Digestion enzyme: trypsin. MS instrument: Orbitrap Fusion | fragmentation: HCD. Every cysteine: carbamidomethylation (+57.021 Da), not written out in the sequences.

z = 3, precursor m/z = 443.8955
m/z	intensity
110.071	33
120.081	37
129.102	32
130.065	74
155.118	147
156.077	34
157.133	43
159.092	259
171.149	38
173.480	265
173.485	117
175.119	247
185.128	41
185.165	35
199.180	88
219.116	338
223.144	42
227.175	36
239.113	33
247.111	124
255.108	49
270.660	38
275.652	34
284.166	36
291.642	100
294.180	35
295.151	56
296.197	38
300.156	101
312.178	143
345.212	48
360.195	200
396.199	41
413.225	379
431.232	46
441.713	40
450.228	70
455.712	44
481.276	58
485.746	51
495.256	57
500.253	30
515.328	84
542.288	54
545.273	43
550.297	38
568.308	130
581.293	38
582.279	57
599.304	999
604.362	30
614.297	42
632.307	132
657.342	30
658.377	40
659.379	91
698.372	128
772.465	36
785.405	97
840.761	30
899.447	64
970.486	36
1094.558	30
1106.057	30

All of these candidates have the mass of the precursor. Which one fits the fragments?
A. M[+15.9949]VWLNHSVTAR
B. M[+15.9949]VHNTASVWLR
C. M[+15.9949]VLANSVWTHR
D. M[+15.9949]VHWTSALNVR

Candidate C, M[+15.9949]VLANSVWTHR. Match counts for b and y ions: 3 for A, 3 for B, 17 for C and 4 for D.

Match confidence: 99%
Interpreted peaks:
110.071  H immonium
157.133  int(LA-CO)
159.092  W immonium
175.119  y1
185.128  int(LA)
219.116  a2
239.113  int(TH)
247.111  b2
291.642  y4-NH3^2
295.151  y2-NH3
296.197  b3-CH4SO
300.156  y4^2
312.178  y2
360.195  b3
396.199  y3-NH3
413.225  y3
431.232  b4
441.713  y7-NH3^2
450.228  y7^2
481.276  b5-CH4SO
485.746  y8^2
542.288  y9^2
545.273  b5
568.308  b6-CH4SO
581.293  y4-H2O
582.279  y4-NH3
599.304  y4
614.297  b6-H2O
632.307  b6
698.372  y5
785.405  y6
899.447  y7
970.486  y8